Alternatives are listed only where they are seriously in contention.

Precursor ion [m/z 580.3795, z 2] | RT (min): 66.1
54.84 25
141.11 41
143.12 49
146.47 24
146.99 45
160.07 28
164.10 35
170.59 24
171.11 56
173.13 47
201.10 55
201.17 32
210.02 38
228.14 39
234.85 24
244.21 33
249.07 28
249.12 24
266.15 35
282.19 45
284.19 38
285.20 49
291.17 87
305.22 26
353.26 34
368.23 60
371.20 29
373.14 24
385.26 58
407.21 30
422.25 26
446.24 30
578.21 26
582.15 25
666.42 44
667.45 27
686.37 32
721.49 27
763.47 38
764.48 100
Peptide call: AVLLPPALPLR
Confidence in the match: 99%
Not ruled out: none
Chemical formula: C56H98N14O12
Theoretical neutral mass: 1158.7489 Da
Intensity explained: 25%
Bonds covered: 5 of 10
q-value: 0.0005
Observed mass: 1158.744 Da
Order taken from the database: A1-V2, P6-L8, P9-R11
Assigned peaks: a2 at 143.12, b2 at 171.11, int. PPA at 266.15, b3 at 284.19, y3-NH3 at 368.23, y3 at 385.26, y6 at 666.42, y7 at 763.47

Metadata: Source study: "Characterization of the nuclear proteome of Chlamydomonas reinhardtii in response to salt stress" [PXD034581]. Source organism: Chlamydomonas reinhardtii. Sample conditions: strain: CC-503 cw92 mt+; material: cells; extract: nuclear proteins; medium: TAP medium; time: 24 h. Peptides were produced with trypsin as the protease. The mass spectrometer used for acquisition was maXis.